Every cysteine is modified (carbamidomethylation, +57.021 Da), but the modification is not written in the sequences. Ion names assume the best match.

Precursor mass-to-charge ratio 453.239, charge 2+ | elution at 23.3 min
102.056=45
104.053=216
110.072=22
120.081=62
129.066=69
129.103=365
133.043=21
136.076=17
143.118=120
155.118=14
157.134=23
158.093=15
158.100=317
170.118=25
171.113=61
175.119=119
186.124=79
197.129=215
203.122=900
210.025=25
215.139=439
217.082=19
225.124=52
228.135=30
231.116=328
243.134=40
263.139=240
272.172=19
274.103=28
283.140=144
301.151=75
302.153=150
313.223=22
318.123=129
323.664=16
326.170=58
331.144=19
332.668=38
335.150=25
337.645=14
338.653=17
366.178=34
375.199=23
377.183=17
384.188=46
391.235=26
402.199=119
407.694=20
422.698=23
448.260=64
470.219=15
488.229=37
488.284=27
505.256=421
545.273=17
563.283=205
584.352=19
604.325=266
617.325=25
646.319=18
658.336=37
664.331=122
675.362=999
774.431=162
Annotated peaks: 104.053 -> Imm-M; 120.081 -> Imm-F; 158.093 -> y1-NH3; 175.119 -> y1; 203.122 -> a2; 231.116 -> b2; 658.336 -> y5-NH3; 675.362 -> y5; 774.431 -> y6
Peptide candidates: {"MVPFQQR": "75%"}
Measured neutral mass: 904.463 Da

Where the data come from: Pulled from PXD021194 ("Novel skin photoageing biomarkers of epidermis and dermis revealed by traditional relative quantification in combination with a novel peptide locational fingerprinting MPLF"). This sample is of Homo sapiens origin. Digestion: trypsin. Acquired on Q Exactive.